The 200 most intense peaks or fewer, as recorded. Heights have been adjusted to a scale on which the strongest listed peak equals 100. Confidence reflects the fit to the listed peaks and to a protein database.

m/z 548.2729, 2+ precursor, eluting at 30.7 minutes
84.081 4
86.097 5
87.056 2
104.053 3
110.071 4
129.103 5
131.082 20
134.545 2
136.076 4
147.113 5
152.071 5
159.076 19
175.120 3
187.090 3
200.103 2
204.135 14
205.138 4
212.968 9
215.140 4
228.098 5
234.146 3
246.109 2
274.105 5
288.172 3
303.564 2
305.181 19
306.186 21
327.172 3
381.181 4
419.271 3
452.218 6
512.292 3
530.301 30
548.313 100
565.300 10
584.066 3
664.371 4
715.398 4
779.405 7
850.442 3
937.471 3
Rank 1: SASADVLAM(ox)SK - confident, 99%
Formula: C44H78N12O18S
Bond coverage: 9 of 10
Protein's organism: Bos taurus
Peptide ends: one end was not made by the enzyme
Residues whose order the peaks leave open: S1-A2
Peak annotations:
ion	m/z
Imm-K-NH3	84.081
Imm-L/I	86.097
Imm-M	104.053
y1-H2O	129.103
a2	131.082
y1	147.113
b2	159.076
b3-H2O	228.098
y2	234.146
b3	246.109
int(SAD)	274.105
y3	381.181
y4	452.218
y5	565.300
y6	664.371
y7-CH4SO	715.398
y7	779.405
y8	850.442
y9	937.471

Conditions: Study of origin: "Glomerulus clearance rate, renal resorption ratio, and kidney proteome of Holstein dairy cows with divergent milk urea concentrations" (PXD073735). Source species: Bos taurus. Conditions of this sample: strain: German Holstein; material: kidney cortex and medulla; medium: total mixed ration, 15% crude protein. Proteolysis: trypsin. For these measurements the instrument was Q Exactive HF.